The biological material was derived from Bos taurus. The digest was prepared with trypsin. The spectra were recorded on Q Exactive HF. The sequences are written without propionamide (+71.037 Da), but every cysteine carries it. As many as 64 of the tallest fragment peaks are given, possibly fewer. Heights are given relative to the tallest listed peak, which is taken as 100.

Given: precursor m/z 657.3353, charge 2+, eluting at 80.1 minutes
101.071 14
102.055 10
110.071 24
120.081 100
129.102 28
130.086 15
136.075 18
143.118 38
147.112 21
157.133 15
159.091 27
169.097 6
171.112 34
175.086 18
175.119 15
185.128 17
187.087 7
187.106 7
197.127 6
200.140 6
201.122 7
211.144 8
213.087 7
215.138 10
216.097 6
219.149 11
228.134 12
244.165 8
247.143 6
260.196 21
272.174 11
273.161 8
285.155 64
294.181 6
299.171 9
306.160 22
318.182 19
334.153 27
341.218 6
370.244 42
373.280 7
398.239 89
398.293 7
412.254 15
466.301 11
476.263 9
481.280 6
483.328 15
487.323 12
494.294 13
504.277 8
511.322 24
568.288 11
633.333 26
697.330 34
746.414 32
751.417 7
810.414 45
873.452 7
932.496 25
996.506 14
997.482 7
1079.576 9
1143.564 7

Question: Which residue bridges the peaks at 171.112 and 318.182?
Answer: The gap comes to 147.070. The residue that fits is phenylalanine (F), residue mass 147.068.

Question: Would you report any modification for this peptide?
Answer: Yes. Mods: oxidation on M9.

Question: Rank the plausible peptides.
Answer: AVFWIEFVM(+15.99)R
Match probability: 0.90

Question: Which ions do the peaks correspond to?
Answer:
  102.055 immonium E
  120.081 immonium F
  143.118 a2
  159.091 immonium W
  171.112 b2
  175.119 y1
  318.182 b3
  568.288 y4
  633.333 y5-CH4SO
  697.330 y5
  746.414 y6-CH4SO
  810.414 y6
  932.496 y7-CH4SO
  996.506 y7
  1143.564 y8

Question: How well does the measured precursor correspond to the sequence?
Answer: A theoretical m/z of 657.3392 puts the error at -5.9 ppm.

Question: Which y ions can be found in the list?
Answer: y1, y4, y5, y6, y7 and y8.

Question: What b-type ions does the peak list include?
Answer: b2 and b3.